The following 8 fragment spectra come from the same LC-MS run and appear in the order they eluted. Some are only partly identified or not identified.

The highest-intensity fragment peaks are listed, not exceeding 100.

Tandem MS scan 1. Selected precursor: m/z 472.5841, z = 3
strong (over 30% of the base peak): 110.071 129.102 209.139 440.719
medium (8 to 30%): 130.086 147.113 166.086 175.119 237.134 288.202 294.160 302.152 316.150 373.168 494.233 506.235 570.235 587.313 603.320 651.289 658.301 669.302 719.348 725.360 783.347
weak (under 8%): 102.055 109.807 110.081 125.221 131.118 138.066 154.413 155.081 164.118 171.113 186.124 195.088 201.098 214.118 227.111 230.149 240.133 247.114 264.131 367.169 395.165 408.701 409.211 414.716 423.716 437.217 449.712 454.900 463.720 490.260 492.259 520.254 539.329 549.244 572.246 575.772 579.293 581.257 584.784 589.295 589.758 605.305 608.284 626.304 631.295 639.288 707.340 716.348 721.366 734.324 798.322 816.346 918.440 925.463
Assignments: -
Best hit: not identified

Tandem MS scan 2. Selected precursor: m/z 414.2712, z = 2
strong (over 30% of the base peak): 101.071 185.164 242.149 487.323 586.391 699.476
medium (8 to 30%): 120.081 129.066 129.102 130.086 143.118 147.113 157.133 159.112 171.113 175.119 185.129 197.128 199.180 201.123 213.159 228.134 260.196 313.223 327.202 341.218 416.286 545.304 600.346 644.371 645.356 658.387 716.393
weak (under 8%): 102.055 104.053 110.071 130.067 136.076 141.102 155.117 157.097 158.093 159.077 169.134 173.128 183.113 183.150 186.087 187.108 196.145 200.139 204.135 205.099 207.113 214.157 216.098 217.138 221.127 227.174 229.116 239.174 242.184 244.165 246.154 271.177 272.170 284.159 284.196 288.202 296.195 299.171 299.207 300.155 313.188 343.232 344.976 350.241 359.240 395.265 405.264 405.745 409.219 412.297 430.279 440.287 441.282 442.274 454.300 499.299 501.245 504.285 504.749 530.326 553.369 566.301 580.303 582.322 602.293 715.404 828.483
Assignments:
147.113 → y1 +K
260.196 → y2 +I
416.286 → y4 +GV
487.323 → y5 +A
244.165 → y5++
586.391 → y6 +V
699.476 → y7 +L
350.241 → y7++
129.066 → b2 +GA
242.149 → b3 +L
341.218 → b4 +V
129.102 → y1-H2O
130.086 → y1-NH3
242.184 → y2-H2O
101.071 → a2
214.157 → a3
313.223 → a4
405.264 → parent-H2O++
143.118 → internal VA-CO
157.097 → internal GV
157.133 → internal AL-CO
171.113 → internal VA
185.129 → internal AL
185.164 → internal LV-CO
213.159 → internal LV
228.134 → internal VAG
284.196 → internal ALV
327.202 → internal VAGV
130.067 → b2 iso1
Best hit: GALVAGVIK (probable, 85%)

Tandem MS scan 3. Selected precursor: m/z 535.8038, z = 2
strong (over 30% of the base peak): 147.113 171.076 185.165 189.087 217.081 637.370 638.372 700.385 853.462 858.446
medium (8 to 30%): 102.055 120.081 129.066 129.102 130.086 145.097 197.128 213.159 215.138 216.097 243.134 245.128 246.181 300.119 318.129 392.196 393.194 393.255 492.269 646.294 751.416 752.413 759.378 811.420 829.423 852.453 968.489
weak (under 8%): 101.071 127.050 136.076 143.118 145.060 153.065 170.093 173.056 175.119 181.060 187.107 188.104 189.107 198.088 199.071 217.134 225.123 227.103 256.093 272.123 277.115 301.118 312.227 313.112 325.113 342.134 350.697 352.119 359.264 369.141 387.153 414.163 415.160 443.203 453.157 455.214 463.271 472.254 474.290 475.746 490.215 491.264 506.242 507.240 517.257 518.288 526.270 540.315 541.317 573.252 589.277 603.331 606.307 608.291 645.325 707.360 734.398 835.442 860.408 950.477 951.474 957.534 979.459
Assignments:
175.119 → y1 +R
517.257 → y4 +MNP
646.294 → y5 +E
759.378 → y6 +I
858.446 → y7 +V
213.159 → b2 +LV
312.227 → b3 +V
185.165 → a2
102.055 → imm E
Best hit: LVVIEMNPR (likely, 75%)
Further peaks fit a co-eluting peptide: TDTNPFFVK [z=2] - y1 147.113, b2 217.081, y2 246.181, b3 318.129, y4 540.315, y5 637.370, y6 751.416, y7 852.453

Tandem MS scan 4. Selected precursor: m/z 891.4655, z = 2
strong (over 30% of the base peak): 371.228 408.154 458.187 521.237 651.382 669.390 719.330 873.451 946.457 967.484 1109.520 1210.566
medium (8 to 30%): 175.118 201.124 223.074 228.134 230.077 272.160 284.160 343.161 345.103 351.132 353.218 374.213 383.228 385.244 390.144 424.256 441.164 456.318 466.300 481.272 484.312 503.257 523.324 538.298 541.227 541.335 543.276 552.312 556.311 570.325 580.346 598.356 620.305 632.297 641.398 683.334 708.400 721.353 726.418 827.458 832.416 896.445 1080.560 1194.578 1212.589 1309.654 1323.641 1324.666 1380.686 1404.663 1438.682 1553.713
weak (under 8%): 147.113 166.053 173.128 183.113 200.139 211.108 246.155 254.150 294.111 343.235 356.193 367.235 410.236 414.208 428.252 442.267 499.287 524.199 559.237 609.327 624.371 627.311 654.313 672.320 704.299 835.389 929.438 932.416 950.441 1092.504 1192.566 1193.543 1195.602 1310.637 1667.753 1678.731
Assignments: -
Best hit: no reliable match
Some peaks fit a peptide that may have been co-isolated: INDDLTYNLSEEQAR [z=2] - y1 175.118, b2 228.134, y2 246.155, b3 343.161, y3 374.213, b4 458.187, y4 503.257, y5 632.297, b6 672.320, y6 719.330, y7 832.416, y8 946.457, y9 1109.520, y10 1210.566, y12 1438.682, y13 1553.713, y14 1667.753

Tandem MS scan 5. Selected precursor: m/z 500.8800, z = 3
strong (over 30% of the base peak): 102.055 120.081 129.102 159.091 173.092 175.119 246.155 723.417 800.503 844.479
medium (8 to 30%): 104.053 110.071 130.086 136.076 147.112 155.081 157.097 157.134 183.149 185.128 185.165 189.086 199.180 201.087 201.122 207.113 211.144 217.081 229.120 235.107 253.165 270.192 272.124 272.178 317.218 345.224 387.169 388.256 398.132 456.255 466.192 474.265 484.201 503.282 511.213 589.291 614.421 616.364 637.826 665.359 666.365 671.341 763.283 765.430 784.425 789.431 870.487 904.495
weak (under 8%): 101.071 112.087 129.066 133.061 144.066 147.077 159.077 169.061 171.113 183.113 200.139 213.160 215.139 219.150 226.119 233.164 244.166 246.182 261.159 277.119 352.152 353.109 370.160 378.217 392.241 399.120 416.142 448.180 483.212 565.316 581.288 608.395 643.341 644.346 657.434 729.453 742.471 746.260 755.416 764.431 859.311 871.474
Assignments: -
Best hit: no peptide assigned

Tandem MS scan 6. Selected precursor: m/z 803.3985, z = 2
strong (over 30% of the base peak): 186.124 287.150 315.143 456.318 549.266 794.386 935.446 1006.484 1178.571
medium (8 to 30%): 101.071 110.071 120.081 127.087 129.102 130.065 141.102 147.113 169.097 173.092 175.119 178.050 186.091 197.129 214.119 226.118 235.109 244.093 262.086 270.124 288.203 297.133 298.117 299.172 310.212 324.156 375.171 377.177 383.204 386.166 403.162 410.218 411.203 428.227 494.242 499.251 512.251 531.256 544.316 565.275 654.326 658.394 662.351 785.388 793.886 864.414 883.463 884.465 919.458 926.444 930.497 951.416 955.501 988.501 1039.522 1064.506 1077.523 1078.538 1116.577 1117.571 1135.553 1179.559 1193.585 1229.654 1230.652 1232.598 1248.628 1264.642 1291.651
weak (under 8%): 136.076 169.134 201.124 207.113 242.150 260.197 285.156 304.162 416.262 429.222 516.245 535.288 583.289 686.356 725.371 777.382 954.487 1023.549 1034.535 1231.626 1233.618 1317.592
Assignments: -
Best hit: unidentified

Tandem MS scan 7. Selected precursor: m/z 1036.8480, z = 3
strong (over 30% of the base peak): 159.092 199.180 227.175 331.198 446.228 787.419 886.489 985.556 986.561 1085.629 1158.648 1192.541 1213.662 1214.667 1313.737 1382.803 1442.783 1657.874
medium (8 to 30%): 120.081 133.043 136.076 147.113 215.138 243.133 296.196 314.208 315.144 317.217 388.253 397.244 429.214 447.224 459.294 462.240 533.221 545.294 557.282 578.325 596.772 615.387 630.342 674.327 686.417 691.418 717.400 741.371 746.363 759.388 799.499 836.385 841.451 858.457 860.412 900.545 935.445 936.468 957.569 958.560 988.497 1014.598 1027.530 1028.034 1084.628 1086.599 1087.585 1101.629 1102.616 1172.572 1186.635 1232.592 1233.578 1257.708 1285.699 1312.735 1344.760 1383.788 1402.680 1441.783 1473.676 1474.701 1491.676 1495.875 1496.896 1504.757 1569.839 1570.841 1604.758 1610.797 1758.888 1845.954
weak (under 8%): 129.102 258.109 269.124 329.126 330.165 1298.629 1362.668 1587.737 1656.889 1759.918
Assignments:
147.113 → y1 +K
317.217 → y3 +GL
388.253 → y4 +A
459.294 → y5 +A
615.387 → y7 +GV
686.417 → y8 +A
799.499 → y9 +L
900.545 → y10 +T
957.569 → y11 +G
1014.598 → y12 +G
1101.629 → y13 +S
1158.648 → y14 +G
1257.708 → y15 +V
1344.760 → y16 +S
1504.757 → y17 +C[Carbamidomethyl]
243.133 → b2 +EI
429.214 → b3 +W
557.282 → b4 +Q
1172.572 → b10
1491.676 → b13 +DGF
1604.758 → b14 +I
129.102 → y1-H2O
1473.676 → b13-H2O
1587.737 → b14-NH3
215.138 → a2
120.081 → imm F
133.043 → imm C(cam)
159.092 → imm W
Best hit: EIWQDTDGKVDGFIC[Carbamidomethyl]SVGSGGTLAGVAAGLK (confident, 99%)
Further peaks fit a co-eluting peptide: ILSTSQEVEVVVLEVDPSK [z=2] - b2 227.175, b3 314.208, y3 331.198, y5 545.294, b6 630.342, b7 759.388, y7 787.419, b8 858.457, y8 886.489, y9 985.556, y10 1084.628, y11 1213.662, y12 1312.735, y13 1441.783, y14 1569.839

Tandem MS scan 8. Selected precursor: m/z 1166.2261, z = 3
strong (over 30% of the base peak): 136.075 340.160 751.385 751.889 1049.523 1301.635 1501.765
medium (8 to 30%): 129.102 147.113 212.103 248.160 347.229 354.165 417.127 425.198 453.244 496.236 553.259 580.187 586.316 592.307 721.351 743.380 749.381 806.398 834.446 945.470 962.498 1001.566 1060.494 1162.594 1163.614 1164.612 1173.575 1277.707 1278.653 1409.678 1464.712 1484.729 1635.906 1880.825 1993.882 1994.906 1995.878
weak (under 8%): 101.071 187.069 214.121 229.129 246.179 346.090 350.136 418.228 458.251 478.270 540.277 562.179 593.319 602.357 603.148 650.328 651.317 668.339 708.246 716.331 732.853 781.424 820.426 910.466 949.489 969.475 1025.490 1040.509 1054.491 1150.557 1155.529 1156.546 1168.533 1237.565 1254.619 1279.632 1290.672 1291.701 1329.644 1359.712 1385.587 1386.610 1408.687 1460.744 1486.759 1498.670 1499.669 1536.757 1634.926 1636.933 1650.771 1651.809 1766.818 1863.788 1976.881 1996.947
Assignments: -
Best hit: no reliable match

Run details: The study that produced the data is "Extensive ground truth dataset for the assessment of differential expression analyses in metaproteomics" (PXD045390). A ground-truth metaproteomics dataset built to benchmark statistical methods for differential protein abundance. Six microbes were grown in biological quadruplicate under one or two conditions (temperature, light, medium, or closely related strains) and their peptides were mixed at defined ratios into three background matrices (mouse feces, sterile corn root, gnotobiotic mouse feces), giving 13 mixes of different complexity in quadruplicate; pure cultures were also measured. The proteins were cleaved with trypsin. Instrument: Orbitrap Exploris 480, HCD.